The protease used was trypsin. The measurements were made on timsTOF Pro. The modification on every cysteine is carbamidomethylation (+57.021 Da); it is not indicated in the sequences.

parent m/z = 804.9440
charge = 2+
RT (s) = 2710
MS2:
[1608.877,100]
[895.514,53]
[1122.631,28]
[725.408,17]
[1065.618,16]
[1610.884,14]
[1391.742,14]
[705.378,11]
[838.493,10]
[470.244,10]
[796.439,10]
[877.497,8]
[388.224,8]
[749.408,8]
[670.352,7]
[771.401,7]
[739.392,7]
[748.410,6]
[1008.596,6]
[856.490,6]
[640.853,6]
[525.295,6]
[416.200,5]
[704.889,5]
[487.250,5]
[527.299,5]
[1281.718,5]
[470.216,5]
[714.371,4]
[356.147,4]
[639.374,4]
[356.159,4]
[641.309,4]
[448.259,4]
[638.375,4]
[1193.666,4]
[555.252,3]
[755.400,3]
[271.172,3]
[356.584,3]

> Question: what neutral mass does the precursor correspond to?
Computed: 1607.873 Da. Method: (m/z − 1.00728) × 2.

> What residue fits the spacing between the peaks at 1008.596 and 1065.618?
Gap: 57.022 | Match: glycine (G) | Residue mass: 57.021

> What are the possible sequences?
ISQSAGGIGLSIHNVR
Est. probability: 99%
Could also be: -

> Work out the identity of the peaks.
parent = 1608.877, y8 = 895.514, y11 = 1122.631, y6 = 725.408, y10 = 1065.618, y14-NH3 = 1391.742, y7 = 838.493, parent-NH3^2+ = 796.439, y8-H2O = 877.497, y3 = 388.224, b9 = 771.401, y15-H2O^2+ = 739.392, y15^2+ = 748.410, y9 = 1008.596, y13^2+ = 640.853, y4 = 525.295, y14^2+ = 704.889, b5 = 487.250, b5-NH3 = 470.216, b8 = 714.371, y8^2+ = 448.259, y5 = 638.375, y12 = 1193.666

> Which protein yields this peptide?
Ribonucleoside-diphosphate reductase (SAMN05444388_11141, A0A1M5T9S9), residues 240 to 255 (shared; other genes: 1).

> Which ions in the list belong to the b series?
b5, b8 and b9.

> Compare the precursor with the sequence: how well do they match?
Calculation gives m/z 804.9445, hence an error of -0.6 ppm.